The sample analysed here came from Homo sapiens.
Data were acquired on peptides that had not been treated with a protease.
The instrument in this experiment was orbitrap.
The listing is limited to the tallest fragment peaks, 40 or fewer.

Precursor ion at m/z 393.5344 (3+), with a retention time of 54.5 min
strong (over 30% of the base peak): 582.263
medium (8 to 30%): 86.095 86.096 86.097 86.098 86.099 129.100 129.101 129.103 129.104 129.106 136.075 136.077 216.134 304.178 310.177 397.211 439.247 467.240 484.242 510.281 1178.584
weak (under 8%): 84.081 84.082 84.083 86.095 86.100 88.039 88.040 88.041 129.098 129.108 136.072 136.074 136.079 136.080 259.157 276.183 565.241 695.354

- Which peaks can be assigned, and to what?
  310.177 y2, 397.211 y3, 484.242 y4, 304.178 b2, 467.240 b3, 582.263 b4, 695.354 b5, 565.241 b4-NH3, 276.183 a2, 439.247 a3, 1178.584 parent, 216.134 int(SK), 84.081 K-NH3 immonium, 86.096 L/I immonium, 88.039 D immonium, 136.075 Y immonium

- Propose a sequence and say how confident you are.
  #1 RFYDLSSKY | 0.99

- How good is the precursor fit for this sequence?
  A theoretical m/z of 393.5329 puts the error at +3.9 ppm.

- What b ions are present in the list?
  b2, b3, b4 and b5.

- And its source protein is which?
  26S proteasome non-ATPase regulatory subunit 13 (PSMD13, Q9UNM6), residues 154 to 162.